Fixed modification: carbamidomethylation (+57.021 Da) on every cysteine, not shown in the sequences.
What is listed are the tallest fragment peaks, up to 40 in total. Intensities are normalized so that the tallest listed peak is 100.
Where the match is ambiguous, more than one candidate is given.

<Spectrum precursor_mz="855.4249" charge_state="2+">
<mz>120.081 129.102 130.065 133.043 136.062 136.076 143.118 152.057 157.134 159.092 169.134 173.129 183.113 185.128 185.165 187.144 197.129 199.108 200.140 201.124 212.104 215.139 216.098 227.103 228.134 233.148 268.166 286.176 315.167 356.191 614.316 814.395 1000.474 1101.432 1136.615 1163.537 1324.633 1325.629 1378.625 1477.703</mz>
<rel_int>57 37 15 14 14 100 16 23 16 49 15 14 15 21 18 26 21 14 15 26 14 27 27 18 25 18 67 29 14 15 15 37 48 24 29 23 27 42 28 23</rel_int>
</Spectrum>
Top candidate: KEENLAEWYSQVIT (confidence 90%)
Formula: C77H116N18O26 | Calculated monoisotopic mass: 1708.8308 Da | From protein: Bifunctional glutamate/proline--tRNA ligase (Eprs1, Q8CGC7) | Residues: 1020-1033 | Taxon: Mus musculus | Termini: one end was not made by the enzyme | Order not shown by the fragments: K1-L5, A6-E7, S10-Q11, I13-T14
Peak identities: 233.148 = y2+ | 614.316 = b5+ | 814.395 = b7+ | 1000.474 = b8+ | 1163.537 = b9+ | 1378.625 = b11+ | 1477.703 = b12+ | 215.139 = y2-H2O+ | 315.167 = internal-SQV | 136.076 = immonium Y | 159.092 = immonium W

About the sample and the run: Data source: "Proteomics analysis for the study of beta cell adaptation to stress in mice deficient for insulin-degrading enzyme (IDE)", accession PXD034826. Source species: Mus musculus. Recorded for this sample: strain: NOD; material: pancreatic islets. Protein digestion was performed with trypsin. The experiment used timsTOF as its mass spectrometer. Multiply charged fragments may be listed at their singly charged m/z, since the data were charge-deconvoluted.